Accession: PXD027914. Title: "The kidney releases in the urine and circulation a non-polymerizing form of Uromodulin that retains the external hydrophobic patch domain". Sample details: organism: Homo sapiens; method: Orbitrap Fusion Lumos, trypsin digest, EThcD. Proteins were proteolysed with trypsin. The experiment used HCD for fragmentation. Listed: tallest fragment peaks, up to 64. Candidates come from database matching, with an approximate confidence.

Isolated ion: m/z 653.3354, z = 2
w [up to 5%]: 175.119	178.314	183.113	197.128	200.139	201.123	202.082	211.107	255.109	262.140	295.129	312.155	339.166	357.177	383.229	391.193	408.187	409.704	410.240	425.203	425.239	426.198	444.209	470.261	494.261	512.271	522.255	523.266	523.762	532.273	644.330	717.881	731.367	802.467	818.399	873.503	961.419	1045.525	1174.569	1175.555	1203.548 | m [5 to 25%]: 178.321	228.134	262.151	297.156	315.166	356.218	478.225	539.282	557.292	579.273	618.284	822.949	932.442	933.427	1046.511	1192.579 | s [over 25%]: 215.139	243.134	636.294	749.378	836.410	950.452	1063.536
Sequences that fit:
  LELNSLGTSESR, 0.99
Mods: none | Elemental formula: C53H92N16O22 | Cleavages seen: 11 of 11 | Precursor neutral mass: 1304.656 Da | Order not fixed by the main ion series: none
Annotated peaks: 175.12 y(1); 183.11 internal SL-H2O; 200.14 internal LN-CO; 201.12 internal SL; 202.08 internal NS; 215.14 a(2); 228.13 internal LN; 243.13 b(2); 262.15 y(2); 297.16 internal LNS-H2O; 315.17 internal LNS; 339.17 internal ELN-H2O; 356.22 b(3); 357.18 internal ELN; 391.19 y(3); 409.70 y(8)-H2O 2+; 444.21 internal ELNS; 470.26 b(4); 478.23 y(4); 523.27 y(10)-H2O 2+; 523.76 y(10)-NH3 2+; 532.27 y(10) 2+; 539.28 b(5)-H2O; 557.29 b(5); 579.27 y(5); 618.28 y(6)-H2O; 636.29 y(6); 644.33 precursor-H2O 2+; 731.37 y(7)-H2O; 749.38 y(7); 818.40 y(8)-H2O; 836.41 y(8); 932.44 y(9)-H2O; 933.43 y(9)-NH3; 950.45 y(9); 1045.53 y(10)-H2O; 1046.51 y(10)-NH3; 1063.54 y(10); 1174.57 y(11)-H2O; 1175.56 y(11)-NH3; 1192.58 y(11)